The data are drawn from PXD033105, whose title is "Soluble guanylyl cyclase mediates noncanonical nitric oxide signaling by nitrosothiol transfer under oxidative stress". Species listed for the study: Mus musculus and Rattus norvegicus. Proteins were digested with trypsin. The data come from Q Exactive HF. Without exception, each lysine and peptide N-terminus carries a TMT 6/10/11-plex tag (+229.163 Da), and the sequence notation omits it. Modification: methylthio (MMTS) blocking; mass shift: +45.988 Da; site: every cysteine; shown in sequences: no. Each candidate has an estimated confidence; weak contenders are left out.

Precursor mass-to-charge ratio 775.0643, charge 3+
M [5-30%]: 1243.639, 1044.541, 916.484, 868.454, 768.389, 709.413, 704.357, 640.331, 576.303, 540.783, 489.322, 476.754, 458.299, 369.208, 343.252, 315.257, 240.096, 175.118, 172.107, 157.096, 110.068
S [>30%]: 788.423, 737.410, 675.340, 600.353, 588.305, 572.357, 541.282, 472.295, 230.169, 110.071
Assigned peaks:
175.12 y1+
588.31 y6+
675.34 y7+
788.42 y8+
916.48 y9+
1044.54 y10+
1243.64 y12+
343.25 b1+
472.30 b2+
600.35 b3+
737.41 b4+
369.21 b4++
476.75 b6++
540.78 b7++
576.30 b8++
640.33 b9++
704.36 b10++
768.39 b11++
868.45 b13++
315.26 a1+
572.36 a3+
709.41 a4+
110.07 Imm-H
230.17 intact tag
Proposed peptide: LEQHSQQAQQQLSPATSGR - 99%
Chemical formula: C93[13C]4H160N31[15N]O34
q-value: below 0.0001
Protein's organism: Rattus norvegicus
Observed mass: 2322.171 Da
Order taken from the database: S5-Q6, P14-G18